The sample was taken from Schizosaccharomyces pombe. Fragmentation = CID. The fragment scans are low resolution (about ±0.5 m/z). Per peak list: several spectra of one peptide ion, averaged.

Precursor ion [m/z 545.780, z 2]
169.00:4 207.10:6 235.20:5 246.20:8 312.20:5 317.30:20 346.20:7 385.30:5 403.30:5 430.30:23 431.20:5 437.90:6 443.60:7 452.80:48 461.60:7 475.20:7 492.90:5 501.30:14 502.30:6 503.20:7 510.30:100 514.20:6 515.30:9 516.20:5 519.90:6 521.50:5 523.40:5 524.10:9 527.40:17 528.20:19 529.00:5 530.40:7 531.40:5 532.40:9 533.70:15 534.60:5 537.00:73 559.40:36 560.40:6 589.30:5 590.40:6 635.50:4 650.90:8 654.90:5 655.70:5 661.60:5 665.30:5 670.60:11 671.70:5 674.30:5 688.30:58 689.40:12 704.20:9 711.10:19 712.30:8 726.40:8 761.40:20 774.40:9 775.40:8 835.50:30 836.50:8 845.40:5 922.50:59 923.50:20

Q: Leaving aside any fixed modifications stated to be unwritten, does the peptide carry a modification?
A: None to report.

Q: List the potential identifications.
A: APSFEELAAR
Conf.: 99%

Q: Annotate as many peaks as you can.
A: 510.30 = y9++, 537.00 = parent-H2O++, 922.50 = y8+, 688.30 = y6+, 452.80 = y8-H2O++, 559.40 = y5+, 835.50 = y7+, 430.30 = y4+, 923.50 = y8+ isotope, 317.30 = y3+, 501.30 = y9-H2O++, 689.40 = y6+ isotope, 774.40 = b7+, 532.40 = b5+, 246.20 = y2+, 836.50 = y7+ isotope, 514.20 = b5-H2O+, 560.40 = y5+ isotope, 385.30 = b4-H2O+, 403.30 = b4+, 845.40 = b8+, 431.20 = y4+ isotope, 169.00 = b2+

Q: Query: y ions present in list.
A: y2, y3, y4, y5, y6, y7, y8 and y9.